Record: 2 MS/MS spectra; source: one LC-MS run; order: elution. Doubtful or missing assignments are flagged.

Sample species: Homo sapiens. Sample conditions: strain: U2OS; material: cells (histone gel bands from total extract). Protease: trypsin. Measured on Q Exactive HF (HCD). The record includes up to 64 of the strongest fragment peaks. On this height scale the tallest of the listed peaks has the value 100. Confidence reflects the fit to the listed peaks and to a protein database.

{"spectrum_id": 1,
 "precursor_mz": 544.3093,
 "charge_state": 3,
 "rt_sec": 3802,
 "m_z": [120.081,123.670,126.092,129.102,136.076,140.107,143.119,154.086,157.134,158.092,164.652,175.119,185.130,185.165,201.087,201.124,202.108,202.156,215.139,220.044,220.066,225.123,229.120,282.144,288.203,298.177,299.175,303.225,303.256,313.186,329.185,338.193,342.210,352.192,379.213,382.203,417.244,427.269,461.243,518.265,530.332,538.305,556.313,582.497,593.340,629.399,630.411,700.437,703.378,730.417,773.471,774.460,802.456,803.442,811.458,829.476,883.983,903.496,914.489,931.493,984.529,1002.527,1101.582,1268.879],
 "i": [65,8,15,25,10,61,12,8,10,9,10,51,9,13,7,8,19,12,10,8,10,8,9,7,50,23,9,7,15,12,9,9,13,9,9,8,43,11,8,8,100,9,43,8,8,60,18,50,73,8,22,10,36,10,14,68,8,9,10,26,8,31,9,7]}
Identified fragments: y1 (175.12), y2 (288.20), y3 (417.24), y4 (530.33), y5 (629.40), y6 (700.44), y7 (829.48), y9 2+ (538.31), b4 (427.27), b5 (556.31), b6 (703.38), b6 2+ (352.19), b7 (802.46), b8 (931.49), b9 (1002.53), b10 (1101.58), y1-NH3 (158.09), y6-NH3 2+ (342.21), y7-H2O (811.46), b9-H2O (984.53), a8 (903.50), internal EA (201.09), internal VE-CO (201.12), internal VE (229.12), internal K(prop)EF (461.24), internal GK(prop)EF (518.27), Imm-F (120.08)
Best match: KGGK(prop)EFVEAVLELR (80%)

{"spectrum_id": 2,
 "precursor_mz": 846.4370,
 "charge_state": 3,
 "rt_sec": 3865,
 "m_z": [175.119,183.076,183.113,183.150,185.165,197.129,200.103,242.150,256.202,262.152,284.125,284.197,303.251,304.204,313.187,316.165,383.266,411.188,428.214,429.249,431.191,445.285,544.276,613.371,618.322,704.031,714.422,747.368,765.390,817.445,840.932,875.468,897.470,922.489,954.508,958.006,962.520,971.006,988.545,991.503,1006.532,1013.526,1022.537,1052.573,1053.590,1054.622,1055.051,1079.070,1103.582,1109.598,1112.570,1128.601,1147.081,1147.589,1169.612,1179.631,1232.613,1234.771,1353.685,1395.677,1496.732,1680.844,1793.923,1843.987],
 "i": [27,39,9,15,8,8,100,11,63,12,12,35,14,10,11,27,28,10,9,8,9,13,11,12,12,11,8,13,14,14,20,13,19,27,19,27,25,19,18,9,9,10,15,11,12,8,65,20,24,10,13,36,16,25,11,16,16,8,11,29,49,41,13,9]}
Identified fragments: y1 (175.12), y2 (262.15), y5 (618.32), y6 (747.37), y7 (875.47), y8 (988.55), y9 (1103.58), y10 (1232.61), y11 (1395.68), y12 (1496.73), y13 (1680.84), y13 2+ (840.93), y14 (1793.92), y14 2+ (897.47), y15 2+ (971.01), y16 2+ (1006.53), y17 2+ (1055.05), y18 2+ (1112.57), b2 (200.10), b3 (313.19), b4 (428.21), b2-NH3 (183.08), b4-NH3 (411.19), internal QL (242.15), internal DPA (284.13), internal PAF (316.17), internal PAFI (429.25), internal DPAF (431.19), internal FIK(prop) (445.29), internal PAFIK(prop) (613.37), internal PAFIK(prop)T (714.42)
Best match: AQLDPAFIK(prop)TYEDIKENLESR at M+1 (90%)
PTMs: propionylation on K9
Bond coverage: 17 of 20
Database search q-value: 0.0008
Source protein: 3-mercaptopyruvate sulfurtransferase (MPST, P25325)